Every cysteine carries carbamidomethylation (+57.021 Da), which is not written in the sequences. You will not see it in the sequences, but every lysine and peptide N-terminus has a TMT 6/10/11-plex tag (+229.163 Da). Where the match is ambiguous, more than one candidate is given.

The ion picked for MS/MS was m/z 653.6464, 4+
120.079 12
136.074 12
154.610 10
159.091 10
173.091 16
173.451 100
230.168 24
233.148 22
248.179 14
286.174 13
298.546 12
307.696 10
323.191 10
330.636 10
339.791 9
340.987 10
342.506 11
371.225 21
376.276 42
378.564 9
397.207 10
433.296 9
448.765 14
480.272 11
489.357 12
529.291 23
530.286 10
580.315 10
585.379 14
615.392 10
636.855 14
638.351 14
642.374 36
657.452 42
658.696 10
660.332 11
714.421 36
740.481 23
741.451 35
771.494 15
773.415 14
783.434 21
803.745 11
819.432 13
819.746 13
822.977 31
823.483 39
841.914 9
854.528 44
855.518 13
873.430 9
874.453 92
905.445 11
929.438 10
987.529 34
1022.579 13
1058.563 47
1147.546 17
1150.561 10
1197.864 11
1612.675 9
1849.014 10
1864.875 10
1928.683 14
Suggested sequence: GQNLVLIPLADLINHNPAIK
Chance of being right: 0.99
Modified residues: only the fixed ones; Monoisotopic mass: 2610.5627 Da; Stretches of unproven order: G1-N3, P8-I13, N14-H15, P17-A18
Explained peaks:
120.079 12 unknown
136.074 12 unknown
154.610 10 unknown
159.091 10 unknown
173.091 16 unknown
173.451 100 unknown
230.168 24 whole tag
233.148 22 unknown
248.179 14 unknown
286.174 13 unknown
298.546 12 unknown
307.696 10 unknown
323.191 10 unknown
330.636 10 unknown
339.791 9 unknown
340.987 10 unknown
342.506 11 unknown
371.225 21 unknown
376.276 42 y1
378.564 9 unknown
397.207 10 int PLAD
433.296 9 unknown
448.765 14 unknown
480.272 11 unknown
489.357 12 y2
529.291 23 b3
530.286 10 unknown
580.315 10 unknown
585.379 14 unknown
615.392 10 unknown
636.855 14 unknown
638.351 14 unknown
642.374 36 b4
657.452 42 y4
658.696 10 unknown
660.332 11 unknown
714.421 36 unknown
740.481 23 unknown
741.451 35 b5
771.494 15 y5
773.415 14 unknown
783.434 21 unknown
803.745 11 unknown
819.432 13 unknown
819.746 13 unknown
822.977 31 y13 2+
823.483 39 y13 2+ isotope
841.914 9 unknown
854.528 44 b6
855.518 13 unknown
873.430 9 unknown
874.453 92 unknown
905.445 11 unknown
929.438 10 unknown
987.529 34 unknown
1022.579 13 y7
1058.563 47 unknown
1147.546 17 unknown
1150.561 10 unknown
1197.864 11 unknown
1612.675 9 unknown
1849.014 10 unknown
1864.875 10 unknown
1928.683 14 unknown

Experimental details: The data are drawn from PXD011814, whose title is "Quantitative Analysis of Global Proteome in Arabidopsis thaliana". The sample analysed here came from Arabidopsis thaliana. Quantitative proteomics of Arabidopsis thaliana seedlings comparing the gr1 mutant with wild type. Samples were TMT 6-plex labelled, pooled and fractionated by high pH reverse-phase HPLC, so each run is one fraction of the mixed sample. Sample conditions: material: seedling. Digestion of the proteins employed trypsin. The mass spectrometer used was Q Exactive, with HCD as the fragmentation method.